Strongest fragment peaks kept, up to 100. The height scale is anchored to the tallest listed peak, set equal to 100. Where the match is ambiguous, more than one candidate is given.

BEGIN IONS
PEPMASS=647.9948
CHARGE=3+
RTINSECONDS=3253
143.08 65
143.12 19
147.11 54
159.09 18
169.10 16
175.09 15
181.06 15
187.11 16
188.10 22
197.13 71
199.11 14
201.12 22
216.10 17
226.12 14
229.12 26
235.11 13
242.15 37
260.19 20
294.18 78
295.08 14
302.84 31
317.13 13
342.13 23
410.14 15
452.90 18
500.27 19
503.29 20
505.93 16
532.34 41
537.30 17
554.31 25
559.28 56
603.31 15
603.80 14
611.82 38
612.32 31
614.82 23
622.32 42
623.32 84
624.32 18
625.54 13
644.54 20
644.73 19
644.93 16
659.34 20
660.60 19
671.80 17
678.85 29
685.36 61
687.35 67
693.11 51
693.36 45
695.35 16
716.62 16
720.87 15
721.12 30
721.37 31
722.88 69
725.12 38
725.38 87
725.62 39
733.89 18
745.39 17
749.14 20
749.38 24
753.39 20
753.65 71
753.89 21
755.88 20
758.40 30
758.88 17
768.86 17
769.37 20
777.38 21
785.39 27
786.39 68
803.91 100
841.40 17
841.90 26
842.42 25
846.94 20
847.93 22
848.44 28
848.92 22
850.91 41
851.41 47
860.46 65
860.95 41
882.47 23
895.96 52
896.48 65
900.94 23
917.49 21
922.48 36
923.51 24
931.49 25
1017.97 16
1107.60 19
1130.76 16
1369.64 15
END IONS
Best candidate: AAVEW[Oxidation]FDGKDFQGSKLK
ID confidence: favoured, 75%
Measured neutral mass: 1940.963 Da
Peak identities: b2 = 143.08, y1 = 147.11, W immonium = 159.09, b3 = 242.15, y2 = 260.19, y5 = 532.34, y10++ = 554.31, y11-NH3++ = 603.31, y11++ = 611.82, y16+++ = 624.32, y12++ = 685.36, y13-H2O++ = 777.38, y13++ = 786.39, b15++ = 841.90, y14++ = 850.91, y14++ isotope = 851.41, y8 = 922.48, y10 = 1107.60

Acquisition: In terms of species, the sample is from Mus musculus. For digestion, trypsin was used. Acquisition: HCD on Q Exactive HF-X.